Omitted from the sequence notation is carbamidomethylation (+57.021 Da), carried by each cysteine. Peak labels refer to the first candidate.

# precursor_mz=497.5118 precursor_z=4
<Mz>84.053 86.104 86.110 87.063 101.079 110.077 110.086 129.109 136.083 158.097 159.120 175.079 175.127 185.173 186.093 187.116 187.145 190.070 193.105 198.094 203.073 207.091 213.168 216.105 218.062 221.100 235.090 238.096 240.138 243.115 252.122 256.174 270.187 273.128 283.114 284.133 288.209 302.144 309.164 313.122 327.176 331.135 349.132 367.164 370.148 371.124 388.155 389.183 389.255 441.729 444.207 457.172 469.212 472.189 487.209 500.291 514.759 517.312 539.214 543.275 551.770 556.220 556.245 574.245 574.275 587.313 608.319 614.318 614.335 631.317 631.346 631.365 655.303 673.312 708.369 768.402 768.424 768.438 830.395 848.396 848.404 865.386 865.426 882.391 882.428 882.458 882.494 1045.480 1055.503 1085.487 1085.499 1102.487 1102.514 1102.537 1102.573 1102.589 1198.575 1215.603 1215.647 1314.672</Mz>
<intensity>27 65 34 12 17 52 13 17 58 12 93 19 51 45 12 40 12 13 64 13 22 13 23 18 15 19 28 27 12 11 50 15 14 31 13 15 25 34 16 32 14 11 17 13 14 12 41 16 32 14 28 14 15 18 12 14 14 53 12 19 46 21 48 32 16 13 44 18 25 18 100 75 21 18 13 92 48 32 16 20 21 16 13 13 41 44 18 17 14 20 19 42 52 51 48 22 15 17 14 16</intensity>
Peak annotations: 288.209 -> y2, 389.255 -> y3, 517.312 -> y4, 631.346 -> y5, 768.402 -> y6, 882.458 -> y7, 441.729 -> y7^2+, 1102.537 -> y9, 551.770 -> y9^2+, 1215.603 -> y10, 608.319 -> y10^2+, 1314.672 -> y11, 574.245 -> b6, 673.312 -> b7, 500.291 -> y4-NH3, 614.318 -> y5-NH3, 865.426 -> y7-NH3, 514.759 -> y8-NH3^2+, 1085.499 -> y9-NH3, 1198.575 -> y10-NH3, 556.245 -> b6-H2O, 655.303 -> b7-H2O, 472.189 -> GYNH internal
Best match: SVDSQGVVIGYNHNQTLR
Match probability: 0.99
Elemental formula: C84H135N27O29; Precursor error: +13.2 ppm; Matched intensity: 28%; From protein: HugZ family heme oxygenase (RGC63_02925, A0AAW9KCL1); Location: 37-54; Neutral mass: 1986.018 Da

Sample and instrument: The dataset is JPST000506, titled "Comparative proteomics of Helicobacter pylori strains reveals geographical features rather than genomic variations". Proteins were cut into peptides with trypsin.